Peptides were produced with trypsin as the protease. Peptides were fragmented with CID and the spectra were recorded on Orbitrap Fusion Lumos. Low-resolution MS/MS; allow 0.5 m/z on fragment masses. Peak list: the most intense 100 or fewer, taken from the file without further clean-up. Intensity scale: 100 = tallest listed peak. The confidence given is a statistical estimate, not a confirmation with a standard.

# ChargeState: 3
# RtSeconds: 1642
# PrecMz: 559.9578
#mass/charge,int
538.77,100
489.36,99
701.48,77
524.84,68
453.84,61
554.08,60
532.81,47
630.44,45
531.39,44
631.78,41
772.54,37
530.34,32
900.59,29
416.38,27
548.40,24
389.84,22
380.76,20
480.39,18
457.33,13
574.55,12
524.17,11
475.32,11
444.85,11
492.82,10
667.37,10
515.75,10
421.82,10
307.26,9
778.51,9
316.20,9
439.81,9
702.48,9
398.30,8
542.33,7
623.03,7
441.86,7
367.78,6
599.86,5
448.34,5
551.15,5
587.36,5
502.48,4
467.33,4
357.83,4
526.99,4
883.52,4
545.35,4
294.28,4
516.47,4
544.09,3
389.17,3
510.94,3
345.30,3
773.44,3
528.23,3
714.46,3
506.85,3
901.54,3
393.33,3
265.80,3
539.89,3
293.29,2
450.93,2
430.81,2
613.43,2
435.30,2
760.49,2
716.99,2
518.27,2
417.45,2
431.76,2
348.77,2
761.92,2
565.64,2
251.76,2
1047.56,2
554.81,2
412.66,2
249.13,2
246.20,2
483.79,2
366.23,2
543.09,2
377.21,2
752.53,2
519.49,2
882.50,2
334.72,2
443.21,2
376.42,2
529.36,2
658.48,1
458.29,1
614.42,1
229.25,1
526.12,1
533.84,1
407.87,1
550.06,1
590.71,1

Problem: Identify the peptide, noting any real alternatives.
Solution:
* (tmt)-YHTM(ox)QAAVDAVAR (99%)

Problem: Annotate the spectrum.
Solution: 345.30 = y3, 389.84 = b4++, 393.33 = b1, 398.30 = y4-H2O, 416.38 = y4, 417.45 = y4 isotope, 450.93 = y9++, 453.84 = b5++, 480.39 = b6-H2O++, 489.36 = b6++, 502.48 = a2, 530.34 = b2, 531.39 = y5, 554.08 = prec-H2O+++, 574.55 = b8++, 630.44 = y6, 631.78 = b9++, 667.37 = b10++, 701.48 = y7, 702.48 = y7 isotope, 716.99 = b11++, 760.49 = b4-H2O, 772.54 = y8, 773.44 = y8 isotope, 778.51 = b4, 900.59 = y9, 901.54 = y9 isotope